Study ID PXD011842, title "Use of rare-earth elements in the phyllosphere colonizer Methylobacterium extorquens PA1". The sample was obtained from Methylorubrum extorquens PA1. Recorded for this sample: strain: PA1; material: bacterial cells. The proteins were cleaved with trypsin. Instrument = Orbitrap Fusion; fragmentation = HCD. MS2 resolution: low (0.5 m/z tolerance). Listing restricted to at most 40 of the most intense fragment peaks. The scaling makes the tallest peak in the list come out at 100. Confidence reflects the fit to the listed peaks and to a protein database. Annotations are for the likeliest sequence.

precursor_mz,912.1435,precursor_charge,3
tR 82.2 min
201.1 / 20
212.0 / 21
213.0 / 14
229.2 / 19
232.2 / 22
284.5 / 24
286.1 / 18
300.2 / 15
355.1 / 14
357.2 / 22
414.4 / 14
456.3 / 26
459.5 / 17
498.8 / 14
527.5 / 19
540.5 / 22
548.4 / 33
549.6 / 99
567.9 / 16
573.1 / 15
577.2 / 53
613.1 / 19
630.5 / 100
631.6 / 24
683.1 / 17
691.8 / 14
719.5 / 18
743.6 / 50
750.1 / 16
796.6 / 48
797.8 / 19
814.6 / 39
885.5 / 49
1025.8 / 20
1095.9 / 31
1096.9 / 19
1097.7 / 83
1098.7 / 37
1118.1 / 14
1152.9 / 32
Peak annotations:
232.2 → y2 +GR
459.5 → y5 +GGL
630.5 → y7 +GN
743.6 → y8 +L
814.6 → y9 +A
885.5 → y10 +A
1097.7 → y12 +PD
549.6 → y12++
527.5 → b5
796.6 → b8 +LGV
456.3 → b9++ +D
548.4 → b11++ +LA
1152.9 → b12 +G
577.2 → b12++
719.5 → b15++ +VEG
1095.9 → b11 or y24-H2O++
631.6 → y7 isotope
1098.7 → y12 isotope
Likeliest peptide: AALRDLGVDLAGVEGAEPDAALGNGGLGR (99%)
Monoisotopic mass: 2733.4046 Da
Protein match: Alpha-1,4 glucan phosphorylase (glgP, A0A2N9AT72)
Neutral mass: 2733.409 Da